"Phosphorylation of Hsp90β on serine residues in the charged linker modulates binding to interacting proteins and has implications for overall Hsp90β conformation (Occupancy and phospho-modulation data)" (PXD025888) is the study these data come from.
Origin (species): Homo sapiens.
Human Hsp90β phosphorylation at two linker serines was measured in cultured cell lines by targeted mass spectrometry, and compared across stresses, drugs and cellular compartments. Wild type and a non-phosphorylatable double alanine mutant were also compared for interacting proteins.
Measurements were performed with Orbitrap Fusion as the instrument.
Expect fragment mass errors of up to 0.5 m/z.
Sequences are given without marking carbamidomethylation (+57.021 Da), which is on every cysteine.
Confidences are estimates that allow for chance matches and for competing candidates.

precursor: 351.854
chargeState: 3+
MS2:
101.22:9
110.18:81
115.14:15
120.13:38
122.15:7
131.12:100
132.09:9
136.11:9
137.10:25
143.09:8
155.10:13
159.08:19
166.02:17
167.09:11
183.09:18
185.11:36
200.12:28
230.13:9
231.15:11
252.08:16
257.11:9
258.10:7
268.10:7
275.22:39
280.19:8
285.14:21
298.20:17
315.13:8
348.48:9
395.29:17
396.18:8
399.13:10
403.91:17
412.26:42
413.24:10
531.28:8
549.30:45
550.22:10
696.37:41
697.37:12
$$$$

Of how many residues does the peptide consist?
Residues: 9.

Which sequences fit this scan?
SAAQFHNLR[+10.0083]
Est. probability: 0.99
Could also be: none close

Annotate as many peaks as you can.
| m/z | ion |
|---|---|
| 110.18 | immonium H |
| 120.13 | immonium F |
| 131.12 | a2 |
| 159.08 | b2 |
| 185.11 | y1 |
| 230.13 | b3 |
| 275.22 | y4++ |
| 280.19 | y2-H2O |
| 298.20 | y2 |
| 412.26 | y3 |
| 413.24 | y3 M+1 |
| 531.28 | y4-H2O |
| 549.30 | y4 |
| 550.22 | y4 M+1 |
| 696.37 | y5 |
| 697.37 | y5 M+1 |

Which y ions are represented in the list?
y1, y2, y3, y4 and y5.